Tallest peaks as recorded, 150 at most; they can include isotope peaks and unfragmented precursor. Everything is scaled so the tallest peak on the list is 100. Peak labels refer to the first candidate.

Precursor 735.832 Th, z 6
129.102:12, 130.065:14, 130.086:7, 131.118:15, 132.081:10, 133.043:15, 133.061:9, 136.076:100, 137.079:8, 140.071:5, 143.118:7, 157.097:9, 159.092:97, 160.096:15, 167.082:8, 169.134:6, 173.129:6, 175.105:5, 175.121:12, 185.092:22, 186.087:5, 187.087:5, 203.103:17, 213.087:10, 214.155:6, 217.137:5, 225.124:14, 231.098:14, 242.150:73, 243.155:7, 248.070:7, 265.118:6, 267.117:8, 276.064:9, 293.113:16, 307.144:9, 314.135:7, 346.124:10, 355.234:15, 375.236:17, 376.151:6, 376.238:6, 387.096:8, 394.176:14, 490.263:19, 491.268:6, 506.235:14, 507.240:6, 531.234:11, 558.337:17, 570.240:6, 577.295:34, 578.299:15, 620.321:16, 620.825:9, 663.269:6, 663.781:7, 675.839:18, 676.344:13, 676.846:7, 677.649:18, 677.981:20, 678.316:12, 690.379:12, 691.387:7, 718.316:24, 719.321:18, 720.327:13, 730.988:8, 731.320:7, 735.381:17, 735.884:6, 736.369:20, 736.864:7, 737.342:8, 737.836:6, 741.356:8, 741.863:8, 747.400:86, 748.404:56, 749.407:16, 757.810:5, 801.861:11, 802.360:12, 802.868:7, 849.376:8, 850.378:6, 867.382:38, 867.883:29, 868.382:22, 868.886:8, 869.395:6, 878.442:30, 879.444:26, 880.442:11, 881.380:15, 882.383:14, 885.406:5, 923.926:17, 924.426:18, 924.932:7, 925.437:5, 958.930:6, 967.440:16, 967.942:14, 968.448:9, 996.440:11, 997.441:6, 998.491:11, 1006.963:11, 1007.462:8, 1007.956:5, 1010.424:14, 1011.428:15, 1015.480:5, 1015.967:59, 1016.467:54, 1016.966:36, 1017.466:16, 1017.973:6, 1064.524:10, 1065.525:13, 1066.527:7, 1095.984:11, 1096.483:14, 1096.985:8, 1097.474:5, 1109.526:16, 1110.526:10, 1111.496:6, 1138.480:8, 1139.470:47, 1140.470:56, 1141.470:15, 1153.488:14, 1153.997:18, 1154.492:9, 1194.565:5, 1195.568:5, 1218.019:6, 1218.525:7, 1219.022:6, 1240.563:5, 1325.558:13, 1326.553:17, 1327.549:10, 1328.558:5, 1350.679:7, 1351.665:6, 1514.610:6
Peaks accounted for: y(2) +C[Carbamidomethyl]K 307.14 | y(3) +S 394.18 | y(4) +H 531.23 | y(12)++ 801.86 | y(13)++ +M 867.38 | y(14)++ +I 923.93 | y(15)++ +S 967.44 | y(16)++ +P 1015.97 | y(16)+++ 677.65 | y(17)++ +C[Carbamidomethyl] 1095.98 | y(17)+++ 730.99 | y(18)++ +D 1153.49 | y(19)++ +E 1218.02 | b(2) +IQ 242.15 | b(3) +I 355.23 | b(12) 1350.68 | b(12)++ 675.84 | b(13)++ +M 741.36 | y(1)-H2O 129.10 | y(1)-NH3 130.09 | y(16)-H2O++ 1006.96 | b(2)-NH3 225.12 | a(2) 214.16 | int TED 346.12 | imm(C(cam)) 133.04 | imm(Y) 136.08 | imm(Y) isotope 137.08 | b(2) isotope 243.16 | b(12)++ isotope 676.34 | b(12)++ 2nd isotope 676.85 | y(16)+++ isotope 677.98 | y(16)+++ 2nd isotope 678.32 | y(17)+++ isotope 731.32 | b(13)++ isotope 741.86 | y(12)++ isotope 802.36 | y(12)++ 2nd isotope 802.87 | y(13)++ isotope 867.88 | y(13)++ 2nd isotope 868.38 | y(13)++ 3rd isotope 868.89 | y(14)++ isotope 924.43 | y(14)++ 2nd isotope 924.93 | y(14)++ 3rd isotope 925.44 | y(15)++ isotope 967.94 | y(15)++ 2nd isotope 968.45 | y(16)-H2O++ isotope 1007.46 | y(16)-H2O++ 2nd isotope 1007.96 | y(16)++ isotope 1016.47 | y(16)++ 2nd isotope 1016.97 | y(16)++ 3rd isotope 1017.47 | y(17)++ isotope 1096.48 | y(17)++ 2nd isotope 1096.99 | y(18)++ isotope 1154.00 | y(18)++ 2nd isotope 1154.49 | y(19)++ isotope 1218.53 | y(19)++ 2nd isotope 1219.02
ID: IQIFEKGDFSGQMYETTEDC[Carbamidomethyl]PSIMEQ[Deamidated]FHMREIHSC[Carbamidomethyl]K, 0.85
Modifications: carbamidomethylation on C20, deamidation on Q26 and carbamidomethylation on C35 | Formula: C189H285N49O63S5 | Share of listed intensity explained: 41% | Bonds covered: 15 of 35 | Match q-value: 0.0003 | Protein match: Gamma-crystallin S (CRYGS, P22914) | Taxon: Homo sapiens

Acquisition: The sample was sourced from Homo sapiens. The sample: material: lens fiber cells; extract: urea-soluble fraction; lens region: inner nucleus. Proteins were cut into peptides with trypsin. Spectra from Q Exactive, fragmentation method HCD.